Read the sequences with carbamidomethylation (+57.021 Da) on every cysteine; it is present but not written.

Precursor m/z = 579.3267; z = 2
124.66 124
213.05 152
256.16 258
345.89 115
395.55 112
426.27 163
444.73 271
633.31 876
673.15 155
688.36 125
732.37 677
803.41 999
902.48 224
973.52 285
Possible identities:
- ALAVAVAQVCR 99%
Monoisotopic mass: 1156.6387 Da; Precursor error: +0.2 ppm; Intensity explained: 77%; Bonds covered: 5 of 10; Source protein: Pulmonary surfactant-associated protein B (SFTPB, P07988); Protein positions: 226-236; Peptide ends: one end was not made by the enzyme
Marked peaks:
124.66 124 none
213.05 152 none
256.16 258 b3
345.89 115 none
395.55 112 none
426.27 163 b5
444.73 271 none
633.31 876 y5
673.15 155 none
688.36 125 none
732.37 677 y6
803.41 999 y7
902.48 224 y8
973.52 285 y9

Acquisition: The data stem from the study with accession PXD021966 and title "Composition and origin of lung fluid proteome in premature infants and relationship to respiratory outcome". Sample origin: Homo sapiens. The sample: material: tracheal aspirate; clinical group: intubated premature infant with lung injury. Protein cleavage by trypsin. Measured on Q Exactive (HCD).